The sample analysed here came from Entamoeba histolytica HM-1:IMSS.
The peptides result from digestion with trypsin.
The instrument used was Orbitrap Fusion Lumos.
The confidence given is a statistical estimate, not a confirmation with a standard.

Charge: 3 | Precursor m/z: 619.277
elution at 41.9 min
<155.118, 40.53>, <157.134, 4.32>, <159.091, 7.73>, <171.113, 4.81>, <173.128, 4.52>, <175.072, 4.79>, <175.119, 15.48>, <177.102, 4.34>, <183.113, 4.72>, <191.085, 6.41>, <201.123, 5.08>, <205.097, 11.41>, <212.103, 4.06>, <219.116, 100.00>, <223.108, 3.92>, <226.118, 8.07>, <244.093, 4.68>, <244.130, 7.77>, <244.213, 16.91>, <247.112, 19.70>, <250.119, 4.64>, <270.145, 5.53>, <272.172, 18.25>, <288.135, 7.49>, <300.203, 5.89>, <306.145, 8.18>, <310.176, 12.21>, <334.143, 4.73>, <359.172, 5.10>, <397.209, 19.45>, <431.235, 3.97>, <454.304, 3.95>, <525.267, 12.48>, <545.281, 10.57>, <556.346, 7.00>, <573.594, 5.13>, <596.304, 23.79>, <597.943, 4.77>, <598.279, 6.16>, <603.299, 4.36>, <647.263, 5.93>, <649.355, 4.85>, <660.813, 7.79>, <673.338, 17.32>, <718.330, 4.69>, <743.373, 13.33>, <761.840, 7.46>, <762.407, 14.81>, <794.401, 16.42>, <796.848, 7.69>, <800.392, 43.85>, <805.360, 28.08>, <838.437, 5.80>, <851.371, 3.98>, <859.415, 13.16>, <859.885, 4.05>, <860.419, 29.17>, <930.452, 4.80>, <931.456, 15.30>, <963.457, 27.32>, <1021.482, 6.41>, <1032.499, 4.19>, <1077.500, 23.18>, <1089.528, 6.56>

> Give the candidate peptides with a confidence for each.
M(ox)VSSDDKNYGFAQSYK
Match confidence: very strong

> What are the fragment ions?
219.116 [a2]; 800.392 [y7]; 805.360 [y14++]; 963.457 [y8]; 596.304 [y5]; 1077.500 [y9]; 247.112 [b2]; 397.209 [y3]; 743.373 [y6]; 525.267 [y4]; 310.176 [y2]; 205.097 [int. GF]; 306.145 [a3]; 660.813 [y11++]; 244.130 [int. DK]; 796.848 [y14-NH3++]; 761.840 [y13++]; 598.279 [p-CH4SO+++ M+1]; 270.145 [b3-CH4SO]; 175.072 [int. SS]; 597.943 [p-CH4SO+++]; 334.143 [b3]; 183.113 [b2-CH4SO]; 718.330 [y12++]; 603.299 [y10++]; 177.102 [int. GF-CO]

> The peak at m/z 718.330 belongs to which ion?
The peak at m/z 718.330 is the ion y12++, which here means the last 12 residues (DDKNYGFAQSYK), charge 2+.

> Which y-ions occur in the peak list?
y2, y3, y4, y5, y6, y7, y8, y9, y10, y11, y12, y13 and y14.

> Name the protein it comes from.
Phosphoribulokinase /uridine kinase family protein (EHI_087540, C4LXT6), residues 496 to 511.